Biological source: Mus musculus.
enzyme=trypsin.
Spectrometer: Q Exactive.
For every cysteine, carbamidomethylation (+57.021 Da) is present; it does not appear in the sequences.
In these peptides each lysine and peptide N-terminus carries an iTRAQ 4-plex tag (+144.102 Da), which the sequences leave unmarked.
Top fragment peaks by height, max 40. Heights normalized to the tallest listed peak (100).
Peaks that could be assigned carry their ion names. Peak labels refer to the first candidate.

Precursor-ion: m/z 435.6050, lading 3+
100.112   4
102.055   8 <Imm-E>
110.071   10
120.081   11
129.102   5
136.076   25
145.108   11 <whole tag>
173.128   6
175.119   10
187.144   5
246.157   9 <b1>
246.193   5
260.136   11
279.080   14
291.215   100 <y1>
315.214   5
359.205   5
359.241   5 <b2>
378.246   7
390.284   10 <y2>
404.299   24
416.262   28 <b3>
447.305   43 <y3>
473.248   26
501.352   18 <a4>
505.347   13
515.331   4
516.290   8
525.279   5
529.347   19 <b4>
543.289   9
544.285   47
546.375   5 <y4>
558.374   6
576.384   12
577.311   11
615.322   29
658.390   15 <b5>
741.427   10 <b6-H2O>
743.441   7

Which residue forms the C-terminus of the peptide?
Residue: lysine (K).

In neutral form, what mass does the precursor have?
Neutral mass: 1303.793 Da; formula: (m/z − 1.00728) × 3.

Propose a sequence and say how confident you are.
{"TIGLETVGVK": 0.99}

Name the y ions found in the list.
y1, y2, y3 and y4.